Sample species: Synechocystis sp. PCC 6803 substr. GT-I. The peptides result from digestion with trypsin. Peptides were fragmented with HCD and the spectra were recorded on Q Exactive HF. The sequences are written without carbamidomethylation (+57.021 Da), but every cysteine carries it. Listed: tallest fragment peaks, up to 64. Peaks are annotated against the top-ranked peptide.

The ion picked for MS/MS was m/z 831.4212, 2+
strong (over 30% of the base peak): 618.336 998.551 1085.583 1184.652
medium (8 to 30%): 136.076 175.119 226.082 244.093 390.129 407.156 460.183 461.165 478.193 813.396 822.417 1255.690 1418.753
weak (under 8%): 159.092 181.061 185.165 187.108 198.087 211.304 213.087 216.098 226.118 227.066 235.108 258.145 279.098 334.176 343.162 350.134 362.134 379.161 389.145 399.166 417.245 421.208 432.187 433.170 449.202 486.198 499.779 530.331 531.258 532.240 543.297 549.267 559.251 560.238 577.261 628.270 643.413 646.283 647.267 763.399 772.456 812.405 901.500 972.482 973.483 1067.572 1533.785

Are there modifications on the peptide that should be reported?
No reportable modification.

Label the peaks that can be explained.
136.076 imm. Y
175.119 y1+
187.108 int. VS
216.098 a2+
226.082 b2-H2O+
227.066 b2-NH3+
235.108 int. YA
244.093 b2+
258.145 int. AVS
279.098 int. DY
334.176 int. YAV
350.134 int. DYA
379.161 a3+
389.145 b3-H2O+
390.129 b3-NH3+
407.156 b3+
417.245 y3+
421.208 int. YAVS
449.202 int. DYAV
460.183 b4-H2O+
461.165 b4-NH3+
478.193 b4+
499.779 y8++
530.331 y4+
543.297 y9++
549.267 a5+
559.251 b5-H2O+
560.238 b5-NH3+
577.261 b5+
643.413 y5+
646.283 b6-H2O+
647.267 b6-NH3+
772.456 y6+
822.417 parent-H2O++
901.500 y7+
998.551 y8+
1067.572 y9-H2O+
1085.583 y9+
1184.652 y10+
1255.690 y11+
1418.753 y12+
1533.785 y13+

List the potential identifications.
QDYAVSPEELLLER
ID confidence: 0.99

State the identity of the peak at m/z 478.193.
It is b4+ at m/z 478.193: the first 4 residues (QDYA), charge 1+.

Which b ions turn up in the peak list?
b2, b3, b4 and b5.